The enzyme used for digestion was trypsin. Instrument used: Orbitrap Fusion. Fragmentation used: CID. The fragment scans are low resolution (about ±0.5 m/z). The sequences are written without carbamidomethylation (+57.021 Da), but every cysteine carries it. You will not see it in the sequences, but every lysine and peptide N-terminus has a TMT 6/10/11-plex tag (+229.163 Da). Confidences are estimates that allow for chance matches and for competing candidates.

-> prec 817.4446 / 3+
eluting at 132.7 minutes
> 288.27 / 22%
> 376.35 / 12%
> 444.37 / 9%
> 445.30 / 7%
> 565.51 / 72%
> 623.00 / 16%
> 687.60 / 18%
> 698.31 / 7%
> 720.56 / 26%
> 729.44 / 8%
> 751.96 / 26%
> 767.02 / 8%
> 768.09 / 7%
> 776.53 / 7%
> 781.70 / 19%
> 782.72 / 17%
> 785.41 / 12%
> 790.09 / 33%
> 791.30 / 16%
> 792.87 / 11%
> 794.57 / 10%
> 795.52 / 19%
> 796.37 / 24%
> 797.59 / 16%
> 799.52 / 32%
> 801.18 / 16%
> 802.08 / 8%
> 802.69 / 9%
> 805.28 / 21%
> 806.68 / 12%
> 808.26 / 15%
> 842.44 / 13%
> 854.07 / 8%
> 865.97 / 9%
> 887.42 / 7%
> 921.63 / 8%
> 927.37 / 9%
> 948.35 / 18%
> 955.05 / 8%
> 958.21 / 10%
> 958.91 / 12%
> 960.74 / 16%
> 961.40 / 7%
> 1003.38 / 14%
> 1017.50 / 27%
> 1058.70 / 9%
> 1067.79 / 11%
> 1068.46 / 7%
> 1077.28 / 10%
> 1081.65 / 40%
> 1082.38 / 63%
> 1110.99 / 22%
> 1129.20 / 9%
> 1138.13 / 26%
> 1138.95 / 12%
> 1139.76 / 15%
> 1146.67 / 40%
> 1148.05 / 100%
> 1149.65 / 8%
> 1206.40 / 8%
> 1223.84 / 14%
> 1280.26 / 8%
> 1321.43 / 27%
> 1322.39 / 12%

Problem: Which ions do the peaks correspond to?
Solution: y2 = 288.27; y5²⁺ = 444.37; y7²⁺ = 565.51; y8²⁺ = 623.00; y9²⁺ = 687.60; y10²⁺ = 751.96; y12²⁺ = 865.97; y5 = 887.42; b6 = 948.35; b12²⁺ = 961.40; y14²⁺ = 1003.38; b13²⁺ = 1017.50; y15-H2O²⁺ = 1058.70; y15²⁺ = 1067.79; b14²⁺ = 1082.38; b8 = 1206.40; b9 = 1321.43; b9+i = 1322.39

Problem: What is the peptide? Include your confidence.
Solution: SQFQVEEEDIEKLEIR
ID confidence: 0.99